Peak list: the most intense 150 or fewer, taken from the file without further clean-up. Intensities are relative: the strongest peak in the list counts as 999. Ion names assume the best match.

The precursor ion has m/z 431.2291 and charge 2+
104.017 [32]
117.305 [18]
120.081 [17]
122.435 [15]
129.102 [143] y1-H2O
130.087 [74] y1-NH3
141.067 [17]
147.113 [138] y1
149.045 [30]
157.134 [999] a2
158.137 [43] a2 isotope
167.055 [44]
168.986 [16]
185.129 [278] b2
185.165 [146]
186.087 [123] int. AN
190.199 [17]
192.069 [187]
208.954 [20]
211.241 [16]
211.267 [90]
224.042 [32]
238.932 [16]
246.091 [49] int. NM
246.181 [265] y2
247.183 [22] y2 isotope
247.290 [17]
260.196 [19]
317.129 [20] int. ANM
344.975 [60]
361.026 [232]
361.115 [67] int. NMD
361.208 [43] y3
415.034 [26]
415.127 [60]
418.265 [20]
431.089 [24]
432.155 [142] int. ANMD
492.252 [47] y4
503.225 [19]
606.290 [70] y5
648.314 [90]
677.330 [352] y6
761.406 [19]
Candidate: ALANMDVK
Reliability: 99%
Mods: none | Calculated monoisotopic mass: 860.4426 Da | Precursor mass error: +1.2 ppm | Share of listed intensity explained: 69% | Backbone bonds with an ion: 6 of 7 | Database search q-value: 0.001 | Protein match: Aspartate ammonia-lyase (ansB, P26899) | Location: 60-67 | Precursor neutral mass: 860.444 Da

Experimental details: The analysed material came from Bacillus subtilis subsp. subtilis str. 168. Proteins were digested with trypsin. MS/MS acquired on Q Exactive.